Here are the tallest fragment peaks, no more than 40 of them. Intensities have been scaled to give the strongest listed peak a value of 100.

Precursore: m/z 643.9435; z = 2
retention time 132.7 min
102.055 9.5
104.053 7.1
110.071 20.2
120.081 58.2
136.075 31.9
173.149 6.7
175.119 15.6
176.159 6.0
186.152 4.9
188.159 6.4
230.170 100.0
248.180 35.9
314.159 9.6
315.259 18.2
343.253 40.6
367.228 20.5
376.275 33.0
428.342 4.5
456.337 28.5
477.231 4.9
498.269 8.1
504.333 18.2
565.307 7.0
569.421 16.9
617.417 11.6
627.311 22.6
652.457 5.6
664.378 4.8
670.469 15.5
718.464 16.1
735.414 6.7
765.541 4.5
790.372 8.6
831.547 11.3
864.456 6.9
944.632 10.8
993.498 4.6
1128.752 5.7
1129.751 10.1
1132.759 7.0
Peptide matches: {"(tmt)-LLLTIQK(tmt)": "99%"}
Modifications: a TMT 6/10/11-plex tag on the N-terminus and a TMT 6/10/11-plex tag on K7 | Chemical formula: C55[13C]8H113N11[15N]2O14 | Share of listed intensity explained: 50% | Protein: Histone-lysine N-methyltransferase 2D (Kmt2d, Q6PDK2) | Measured neutral mass: 1285.872 Da
Fragment ions:
376.275 → y1
504.333 → y2
617.417 → y3
718.464 → y4
831.547 → y5
944.632 → y6
343.253 → b1
456.337 → b2
569.421 → b3
670.469 → b4
652.457 → b4-H2O
765.541 → b5-H2O
315.259 → a1
428.342 → a2
230.170 → tag ion

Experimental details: The sample derives from Mus musculus. Experimental condition: material: primary lung fibroblasts; tmt channels: control, hypoosmotic, hyperosmotic, low temperature, high temperature (duplicates) mixed in one run. The peptides come from proteins digested with trypsin. Spectra from Q Exactive, fragmentation method HCD.